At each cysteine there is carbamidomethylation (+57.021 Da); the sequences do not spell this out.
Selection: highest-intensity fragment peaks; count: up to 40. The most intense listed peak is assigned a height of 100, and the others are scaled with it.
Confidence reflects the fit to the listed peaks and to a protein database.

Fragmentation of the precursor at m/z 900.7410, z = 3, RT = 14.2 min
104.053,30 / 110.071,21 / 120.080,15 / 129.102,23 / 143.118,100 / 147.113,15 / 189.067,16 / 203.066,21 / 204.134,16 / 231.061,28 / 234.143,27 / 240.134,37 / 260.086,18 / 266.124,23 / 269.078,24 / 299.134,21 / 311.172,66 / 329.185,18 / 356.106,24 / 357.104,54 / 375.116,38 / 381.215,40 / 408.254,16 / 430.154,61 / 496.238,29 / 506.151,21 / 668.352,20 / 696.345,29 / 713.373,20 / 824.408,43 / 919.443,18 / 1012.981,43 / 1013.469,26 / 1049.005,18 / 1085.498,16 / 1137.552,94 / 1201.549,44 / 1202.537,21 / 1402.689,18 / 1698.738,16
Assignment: DDSGMVAPSNIFHQPM(ox)ASGFVDFSK, 0.90
Molecular formula: C118H174N30O39S2; Error: +0.6 ppm; Bonds covered: 9 of 24; Precursor neutral mass: 2699.201 Da
Fragment matches: 147.11: y1+, 234.14: y2+, 381.22: y3+, 496.24: y4+, 1201.55: y11+, 1012.98: y18++, 231.06: b2+, 375.12: b4+, 506.15: b5+, 129.10: y1-H2O+, 1137.55: y11-CH4SO+, 357.10: b4-H2O+, 203.07: a2+, 260.09: DSG internal, 299.13: PSN internal, 696.35: PSNIFH internal, 104.05: immonium M, 110.07: immonium H, 120.08: immonium F

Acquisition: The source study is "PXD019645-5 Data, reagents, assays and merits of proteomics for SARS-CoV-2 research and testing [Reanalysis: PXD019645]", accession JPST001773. Proteolytic enzyme: trypsin. The peptides were measured on Orbitrap Fusion Lumos.